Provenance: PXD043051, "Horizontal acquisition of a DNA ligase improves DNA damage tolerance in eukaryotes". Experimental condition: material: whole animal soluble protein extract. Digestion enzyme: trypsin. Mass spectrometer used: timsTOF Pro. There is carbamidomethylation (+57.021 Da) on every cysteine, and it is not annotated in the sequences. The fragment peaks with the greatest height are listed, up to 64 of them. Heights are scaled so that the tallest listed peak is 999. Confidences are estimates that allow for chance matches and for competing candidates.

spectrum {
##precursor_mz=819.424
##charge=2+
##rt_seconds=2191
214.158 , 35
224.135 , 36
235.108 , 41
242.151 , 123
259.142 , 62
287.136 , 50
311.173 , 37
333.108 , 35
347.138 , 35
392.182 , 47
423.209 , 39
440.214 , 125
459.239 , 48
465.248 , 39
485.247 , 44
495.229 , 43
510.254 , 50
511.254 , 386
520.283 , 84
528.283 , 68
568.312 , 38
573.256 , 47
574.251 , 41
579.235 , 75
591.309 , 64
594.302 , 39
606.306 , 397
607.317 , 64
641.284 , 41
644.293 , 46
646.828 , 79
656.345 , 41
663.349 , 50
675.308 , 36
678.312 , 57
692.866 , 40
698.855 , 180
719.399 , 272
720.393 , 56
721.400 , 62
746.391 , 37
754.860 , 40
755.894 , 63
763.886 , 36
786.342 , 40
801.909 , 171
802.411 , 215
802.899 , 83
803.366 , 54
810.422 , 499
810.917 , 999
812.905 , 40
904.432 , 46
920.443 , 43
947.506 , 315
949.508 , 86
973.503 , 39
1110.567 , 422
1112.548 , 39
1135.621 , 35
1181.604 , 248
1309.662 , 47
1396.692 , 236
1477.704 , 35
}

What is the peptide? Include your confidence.
QLSQAYEVLSDEKK
Reliability: confident, 99%

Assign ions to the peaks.
214.158 -> a2, 224.135 -> b2-H2O, 235.108 -> int(AY), 242.151 -> b2, 287.136 -> int(SQA), 311.173 -> b3-H2O, 392.182 -> int(YEV), 440.214 -> b4-NH3, 465.248 -> y8-H2O++, 511.254 -> b5-NH3, 528.283 -> b5, 591.309 -> y10++, 606.306 -> y5, 646.828 -> y11-NH3++, 698.855 -> y12++, 719.399 -> y6, 746.391 -> y13-H2O++, 803.366 -> b7-NH3, 810.422 -> precursor-H2O++, 810.917 -> precursor-NH3++, 947.506 -> y8, 1110.567 -> y9, 1181.604 -> y10, 1309.662 -> y11, 1396.692 -> y12

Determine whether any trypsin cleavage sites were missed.
No cut occurred after K13, so the count is 1.

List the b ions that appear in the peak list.
b2 and b5.